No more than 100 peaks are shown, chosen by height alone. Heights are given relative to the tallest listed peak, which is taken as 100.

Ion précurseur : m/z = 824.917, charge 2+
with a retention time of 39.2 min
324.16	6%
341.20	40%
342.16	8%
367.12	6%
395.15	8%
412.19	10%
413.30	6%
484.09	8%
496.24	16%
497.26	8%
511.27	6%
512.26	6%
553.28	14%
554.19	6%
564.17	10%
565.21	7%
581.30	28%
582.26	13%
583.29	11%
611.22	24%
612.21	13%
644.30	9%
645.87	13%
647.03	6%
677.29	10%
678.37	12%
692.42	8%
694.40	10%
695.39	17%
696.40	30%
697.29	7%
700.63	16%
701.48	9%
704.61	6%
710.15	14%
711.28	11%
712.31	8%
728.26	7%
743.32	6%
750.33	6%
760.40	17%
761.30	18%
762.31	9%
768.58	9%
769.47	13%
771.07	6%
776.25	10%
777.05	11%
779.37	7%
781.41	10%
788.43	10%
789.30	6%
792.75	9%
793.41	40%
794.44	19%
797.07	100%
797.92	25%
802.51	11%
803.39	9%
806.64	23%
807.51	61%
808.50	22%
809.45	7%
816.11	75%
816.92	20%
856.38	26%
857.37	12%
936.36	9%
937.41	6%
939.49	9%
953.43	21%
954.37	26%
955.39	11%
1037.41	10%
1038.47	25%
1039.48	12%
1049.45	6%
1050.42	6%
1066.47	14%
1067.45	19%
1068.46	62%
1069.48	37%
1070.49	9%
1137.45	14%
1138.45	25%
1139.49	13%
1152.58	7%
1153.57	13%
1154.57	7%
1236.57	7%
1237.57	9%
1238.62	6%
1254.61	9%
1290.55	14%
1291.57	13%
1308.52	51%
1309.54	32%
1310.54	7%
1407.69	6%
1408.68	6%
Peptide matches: {"PPETGVPDLC(+57.02)LEPPK": "99%"}
Mods: carbamidomethylation on C10; Molecular formula: C73H117N17O24S; Calculated monoisotopic mass: 1647.8178 Da; Intensity explained: 37%; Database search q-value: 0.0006; Observed mass: 1647.819 Da
Fragment matches:
341.20 → y3
553.28 → a6
581.30 → b6
582.26 → b6 M+1
583.29 → y5
678.37 → b7
743.32 → y6
793.41 → b8
794.44 → b8 M+1
816.11 → prec-H2O²⁺
856.38 → y7
857.37 → y7 M+1
953.43 → y8-H2O
1038.47 → a10
1049.45 → b10-NH3
1050.42 → y9-H2O
1066.47 → b10
1068.46 → y9
1069.48 → y9 M+1
1290.55 → b12-H2O
1291.57 → b12-H2O M+1
1308.52 → b12
1309.54 → b12 M+1

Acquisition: Experimental condition: run type: standard; material: synthetic tryptic peptide pool. The measurements used Orbitrap Fusion ETD as the mass spectrometer and CID for fragmentation. The fragment scans are low resolution (about ±0.5 m/z). These are synthetic peptides, not a digest.